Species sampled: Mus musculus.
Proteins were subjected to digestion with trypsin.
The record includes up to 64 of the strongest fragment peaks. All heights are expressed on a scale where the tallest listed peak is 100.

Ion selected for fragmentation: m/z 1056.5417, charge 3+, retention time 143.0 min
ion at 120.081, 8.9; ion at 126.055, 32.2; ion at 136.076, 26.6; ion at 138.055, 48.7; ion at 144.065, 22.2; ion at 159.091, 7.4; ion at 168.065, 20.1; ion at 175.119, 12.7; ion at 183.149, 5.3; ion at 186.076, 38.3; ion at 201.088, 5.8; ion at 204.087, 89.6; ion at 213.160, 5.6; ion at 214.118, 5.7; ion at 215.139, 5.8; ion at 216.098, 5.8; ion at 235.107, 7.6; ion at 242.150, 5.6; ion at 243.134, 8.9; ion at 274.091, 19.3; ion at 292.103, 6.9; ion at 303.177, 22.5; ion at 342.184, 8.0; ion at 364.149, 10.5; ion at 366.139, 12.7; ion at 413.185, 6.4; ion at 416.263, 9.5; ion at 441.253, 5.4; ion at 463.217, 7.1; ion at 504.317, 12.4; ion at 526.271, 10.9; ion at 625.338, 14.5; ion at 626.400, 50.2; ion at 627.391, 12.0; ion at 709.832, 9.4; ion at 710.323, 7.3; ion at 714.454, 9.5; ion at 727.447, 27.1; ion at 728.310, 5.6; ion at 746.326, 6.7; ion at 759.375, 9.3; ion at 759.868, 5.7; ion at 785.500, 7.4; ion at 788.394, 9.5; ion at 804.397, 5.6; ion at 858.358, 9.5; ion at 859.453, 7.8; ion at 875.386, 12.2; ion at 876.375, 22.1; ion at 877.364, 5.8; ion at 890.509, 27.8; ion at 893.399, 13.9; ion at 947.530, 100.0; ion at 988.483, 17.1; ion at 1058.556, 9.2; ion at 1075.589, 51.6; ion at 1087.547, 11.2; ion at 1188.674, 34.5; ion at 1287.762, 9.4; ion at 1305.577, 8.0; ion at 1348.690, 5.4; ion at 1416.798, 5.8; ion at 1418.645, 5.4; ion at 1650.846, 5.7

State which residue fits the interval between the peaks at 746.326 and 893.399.
Observed 147.073, residue mass 147.068, matched to phenylalanine (F).

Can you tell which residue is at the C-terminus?
Arginine, i.e. R.

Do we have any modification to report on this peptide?
No, there is none to report.

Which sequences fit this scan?
VNTDTNTFPSPMIVYAEVLQGYTPIIGAR
Reliability: very high

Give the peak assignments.
y1 175.119
y3 303.177
y4 416.263
y6 626.400
y7 727.447
y8 890.509
y9 947.530
y10 1075.589
y11 1188.674
b2 214.118
b7 746.326
b8 893.399
b12 1305.577
y10-NH3 1058.556
b8-H2O 875.386
b8-NH3 876.375
int(AE) 201.088
int(IV) 213.160
int(NT) 216.098
int(YA) 235.107
int(LQ) 242.150
int(PMI) 342.184
int(YAE) 364.149
int(PSPM) 413.185
int(PMIV) 441.253
int(VYAE) 463.217
int(PSPMI) 526.271
int(PSPMIV) 625.338
imm. F 120.081
imm. Y 136.076

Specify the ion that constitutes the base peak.
The peak at m/z 947.530 is the ion y9, which here means the last 9 residues (GYTPIIGAR), charge 1+.

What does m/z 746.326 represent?
The signal at m/z 746.326 is annotated b7: the first 7 residues (VNTDTNT), charge 1+.

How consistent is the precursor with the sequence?
Theory gives m/z 1056.5409; the error is then +0.8 ppm.

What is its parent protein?
Calcium-activated chloride channel regulator 4A (Clca4a, Q6Q473), residues 601 to 629; it is shared, with other genes numbering 1.